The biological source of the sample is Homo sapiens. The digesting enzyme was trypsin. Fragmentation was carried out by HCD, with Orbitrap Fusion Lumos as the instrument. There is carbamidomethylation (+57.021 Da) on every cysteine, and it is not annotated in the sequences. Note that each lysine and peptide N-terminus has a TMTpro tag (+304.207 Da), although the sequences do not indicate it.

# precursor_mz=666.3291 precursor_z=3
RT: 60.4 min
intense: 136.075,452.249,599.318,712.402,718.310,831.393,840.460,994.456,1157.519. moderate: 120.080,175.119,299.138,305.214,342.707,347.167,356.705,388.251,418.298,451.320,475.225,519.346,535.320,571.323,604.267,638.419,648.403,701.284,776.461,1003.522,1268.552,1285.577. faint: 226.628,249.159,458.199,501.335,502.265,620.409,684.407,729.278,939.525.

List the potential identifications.
M[+15.9949]FLQYYLNEQGDR
Posterior probability: 99%

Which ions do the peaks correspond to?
{"599.318": "b(2)", "136.075": "imm Y", "452.249": "b(1)", "840.460": "b(4)", "831.393": "y(7)", "718.310": "y(6)", "994.456": "y(8)", "1157.519": "y(9)", "712.402": "b(3)", "120.080": "imm F", "175.119": "y(1)", "648.403": "b(3)-CH4SO", "776.461": "b(4)-CH4SO", "475.225": "y(4)", "1003.522": "b(5)", "571.323": "a(2)", "535.320": "b(2)-CH4SO", "604.267": "y(5)", "1285.577": "y(10)", "701.284": "y(6)-NH3", "1268.552": "y(10)-NH3", "305.214": "tag ion", "347.167": "y(3)", "684.407": "a(3)", "458.199": "y(4)-NH3", "939.525": "b(5)-CH4SO"}